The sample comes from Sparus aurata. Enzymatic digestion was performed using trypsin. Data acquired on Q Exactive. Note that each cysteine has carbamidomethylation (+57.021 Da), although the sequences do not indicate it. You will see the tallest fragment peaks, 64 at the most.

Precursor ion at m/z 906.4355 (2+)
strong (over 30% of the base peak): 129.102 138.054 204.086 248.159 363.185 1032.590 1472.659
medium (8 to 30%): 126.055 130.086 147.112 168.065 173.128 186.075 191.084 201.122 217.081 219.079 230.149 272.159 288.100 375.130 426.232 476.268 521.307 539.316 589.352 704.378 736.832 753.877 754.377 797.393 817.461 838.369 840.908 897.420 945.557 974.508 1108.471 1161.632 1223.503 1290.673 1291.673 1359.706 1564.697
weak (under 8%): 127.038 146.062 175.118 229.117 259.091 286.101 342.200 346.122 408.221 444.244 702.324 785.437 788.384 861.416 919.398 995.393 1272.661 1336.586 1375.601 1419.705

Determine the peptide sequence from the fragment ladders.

For the precursor at m/z 906.4355 in charge state 2+, the neutral mass is 1810.856 Da.

Beginning at water plus a proton (19.018), read the y ions from the C-terminus:
y1 147.112: +128.094 = K
y2 248.159: +101.047 = T
y3 363.185: +115.026 = D
y4 476.268: +113.083 = L/I
y5 589.352: +113.084 = L/I
y6 704.378: +115.026 = D
y7 817.461: +113.083 = L/I
y8 945.557: +128.096 = K
y9 1032.590: +87.033 = S
y10 1161.632: +129.042 = E
y11 1290.673: +129.041 = E
y12 1419.705: +129.032 = E
From the final y ion to the full peptide (MH+): 392.16 = an unresolved gap

The b series goes from the N-terminus, and its starting value is a proton (1.007):
b2 219.079: +218.072 = tentatively A + M(+15.99), or M + S, order unknown
b? 995.393: +776.314 = an unresolved gap
b? 1108.471: +113.078 = L/I
b? 1223.503: +115.032 = D
b? 1336.586: +113.083 = L/I
b? 1564.697: +228.111 = tentatively D + L/I, or E + V, or M + P, order unknown
Last b ion to MH+ minus water: 229.16 = tentatively K + T, order unknown

Joining the ladders at b 219.079 and y 1419.705: 174.09 = an unresolved gap

What the steps support is (218.072 Da)(174.09 Da)EEESKLDLLDTK; they leave the rest open. L is written for L/I.

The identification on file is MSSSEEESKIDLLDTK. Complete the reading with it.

218.072 Da is MS, whose residues add up to 218.073.
174.09 Da is SS, whose residues add up to 174.064.
Peptide mass: 1810.851 Da (calculated).

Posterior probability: 0.99
Identified fragments: {"129.102": "y1-H2O", "130.086": "y1-NH3", "147.112": "y1", "191.084": "a2", "201.122": "internal-ID-CO", "217.081": "internal-SE", "219.079": "b2", "229.117": "internal-ID", "230.149": "y2-H2O", "248.159": "y2", "259.091": "internal-EE", "288.100": "b3-H2O", "342.200": "internal-IDL", "346.122": "internal-SEE", "363.185": "y3", "375.130": "b4-H2O", "444.244": "internal-SKID", "476.268": "y4", "589.352": "y5", "704.378": "y6", "753.877": "y13^2", "754.377": "y13^2+i", "788.384": "y14-H2O^2", "797.393": "y14^2", "817.461": "y7", "840.908": "y15^2", "897.420": "precursor-H2O^2", "945.557": "y8", "995.393": "b9", "1032.590": "y9", "1108.471": "b10", "1161.632": "y10", "1223.503": "b11", "1272.661": "y11-H2O", "1290.673": "y11", "1291.673": "y11+i", "1336.586": "b12", "1419.705": "y12", "1564.697": "b14"}